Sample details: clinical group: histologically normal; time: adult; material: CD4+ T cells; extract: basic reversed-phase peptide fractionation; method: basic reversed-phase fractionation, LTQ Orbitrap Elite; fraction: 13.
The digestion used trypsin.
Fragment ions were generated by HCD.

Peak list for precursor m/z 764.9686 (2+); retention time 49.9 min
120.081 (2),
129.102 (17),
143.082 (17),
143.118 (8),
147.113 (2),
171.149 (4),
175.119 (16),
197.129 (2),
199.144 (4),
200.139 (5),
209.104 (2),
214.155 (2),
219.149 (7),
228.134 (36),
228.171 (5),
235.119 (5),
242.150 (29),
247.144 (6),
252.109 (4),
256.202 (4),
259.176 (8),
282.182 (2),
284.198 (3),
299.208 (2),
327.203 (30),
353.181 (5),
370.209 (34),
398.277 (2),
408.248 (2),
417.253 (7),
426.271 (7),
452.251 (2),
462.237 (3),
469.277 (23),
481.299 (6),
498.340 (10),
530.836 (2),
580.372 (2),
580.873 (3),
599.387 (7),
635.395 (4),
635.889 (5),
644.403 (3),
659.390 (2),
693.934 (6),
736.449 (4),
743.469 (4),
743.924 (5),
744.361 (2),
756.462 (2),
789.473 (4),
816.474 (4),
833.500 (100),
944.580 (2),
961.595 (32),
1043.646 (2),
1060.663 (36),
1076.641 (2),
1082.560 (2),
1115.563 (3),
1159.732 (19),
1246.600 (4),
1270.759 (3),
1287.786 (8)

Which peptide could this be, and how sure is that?
  (carb)-VVQVVKPHTPLIR | 99%

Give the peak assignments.
175.119: y1
498.340: y4
599.387: y5
736.449: y6
833.500: y7
417.253: y7++
961.595: y8
481.299: y8++
1060.663: y9
530.836: y9++
1159.732: y10
580.372: y10++
1287.786: y11
644.403: y11++
693.934: y12++
143.082: b1
242.150: b2
370.209: b3
469.277: b4
816.474: y7-NH3
408.248: y7-H2O++
1043.646: y9-NH3
1270.759: y11-NH3
635.395: y11-H2O++
635.889: y11-NH3++
353.181: b3-NH3
452.251: b4-NH3
214.155: a2
756.462: parent-NH3++
171.149: int(VV-CO)
199.144: int(VV)
200.139: int(VQ-CO)
228.134: int(VQ)
228.171: int(VK)
235.119: int(PH)
327.203: int(VQV)
426.271: int(VQVV)
659.390: int(PHTPLI)
580.873: y10++ 13C

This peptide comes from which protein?
Alpha-ketoglutarate dehydrogenase component 4 (KGD4, P82909), residues 12 to 24.

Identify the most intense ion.
You are looking at y7 at m/z 833.500, which corresponds to the last 7 residues (PHTPLIR), charge 1+.

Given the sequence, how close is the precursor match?
m/z calculated: 764.9697. Resulting error: -1.5 ppm.

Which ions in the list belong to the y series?
y1, y4, y5, y6, y7, y8, y9, y10, y11 and y12.